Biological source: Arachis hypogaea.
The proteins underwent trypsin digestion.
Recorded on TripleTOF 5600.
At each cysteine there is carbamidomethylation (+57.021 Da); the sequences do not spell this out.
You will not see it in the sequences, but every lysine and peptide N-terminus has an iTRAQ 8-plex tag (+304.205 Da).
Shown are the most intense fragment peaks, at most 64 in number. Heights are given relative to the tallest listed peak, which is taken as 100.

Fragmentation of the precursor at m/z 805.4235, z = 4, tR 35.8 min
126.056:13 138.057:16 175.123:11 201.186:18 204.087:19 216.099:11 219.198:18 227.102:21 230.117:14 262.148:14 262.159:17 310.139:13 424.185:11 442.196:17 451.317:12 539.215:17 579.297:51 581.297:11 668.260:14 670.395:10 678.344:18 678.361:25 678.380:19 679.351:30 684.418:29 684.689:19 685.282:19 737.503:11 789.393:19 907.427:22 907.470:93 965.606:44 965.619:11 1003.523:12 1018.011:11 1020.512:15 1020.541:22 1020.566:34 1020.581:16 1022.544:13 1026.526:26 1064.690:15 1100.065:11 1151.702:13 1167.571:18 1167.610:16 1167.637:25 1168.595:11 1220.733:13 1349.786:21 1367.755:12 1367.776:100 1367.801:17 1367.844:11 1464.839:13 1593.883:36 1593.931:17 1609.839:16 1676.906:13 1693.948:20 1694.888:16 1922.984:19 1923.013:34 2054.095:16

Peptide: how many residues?
23 residues long.

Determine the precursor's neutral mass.
Applying (m/z − 1.00728) × 4 yields 3217.665 Da.

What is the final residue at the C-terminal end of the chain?
Arginine (R)

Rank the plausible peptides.
#1 KLDVSSEPETNNEFLTQVSMVSR - secure

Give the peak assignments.
y2: 262.148
y5: 579.297
y6: 678.361
b1: 737.503
y7-NH3: 789.393
y8: 907.470
b3: 965.619
y9-NH3: 1003.523
b13-NH3^2+: 1018.011
y9: 1020.541
b13^2+: 1026.526
b4: 1064.690
b14^2+: 1100.065
b5: 1151.702
y10: 1167.610
b6-H2O: 1220.733
b7-H2O: 1349.786
b7: 1367.801
b8: 1464.839
b9: 1593.883
precursor^2+: 1609.839
b10-H2O: 1676.906
b12: 1923.013

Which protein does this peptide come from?
non-specific protein-tyrosine kinase (DS421_19g668730, A0A6B9VEA7), residues 100 to 122 (not unique: other genes encoding it, 1).